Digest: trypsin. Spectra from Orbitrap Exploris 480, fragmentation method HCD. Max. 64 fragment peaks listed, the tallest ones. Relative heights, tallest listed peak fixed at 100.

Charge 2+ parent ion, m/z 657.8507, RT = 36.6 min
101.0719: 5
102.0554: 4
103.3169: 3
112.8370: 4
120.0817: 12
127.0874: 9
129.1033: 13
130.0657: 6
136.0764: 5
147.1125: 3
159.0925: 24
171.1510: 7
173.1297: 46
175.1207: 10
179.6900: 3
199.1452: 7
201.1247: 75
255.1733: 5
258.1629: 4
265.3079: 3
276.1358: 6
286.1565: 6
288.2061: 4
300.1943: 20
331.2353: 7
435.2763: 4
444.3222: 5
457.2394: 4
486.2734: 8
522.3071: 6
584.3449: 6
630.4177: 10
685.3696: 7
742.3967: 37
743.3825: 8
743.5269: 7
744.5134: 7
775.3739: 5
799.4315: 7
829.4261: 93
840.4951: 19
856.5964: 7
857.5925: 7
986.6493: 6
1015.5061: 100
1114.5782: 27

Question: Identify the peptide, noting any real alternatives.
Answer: SLVWSGYSFIR - 0.99

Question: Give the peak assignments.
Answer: 175.1207 (y1 +R) | 288.2061 (y2 +I) | 435.2763 (y3 +F) | 522.3071 (y4 +S) | 685.3696 (y5 +Y) | 742.3967 (y6 +G) | 829.4261 (y7 +S) | 1015.5061 (y8 +W) | 1114.5782 (y9 +V) | 201.1247 (b2 +SL) | 300.1943 (b3 +V) | 486.2734 (b4 +W) | 775.3739 (b7-H2O) | 173.1297 (a2) | 258.1629 (internal-VW-CO) | 286.1565 (internal-VW) | 120.0817 (immonium F) | 136.0764 (immonium Y) | 159.0925 (immonium W)
Further peaks fit a co-eluting peptide: LGDKVASQNAEILSVLLAK (3+), giving 147.1125 (y1) | 331.2353 (y3) | 444.3222 (y4) | 584.3449 (b6) | 799.4315 (b8) | 856.5964 (y8)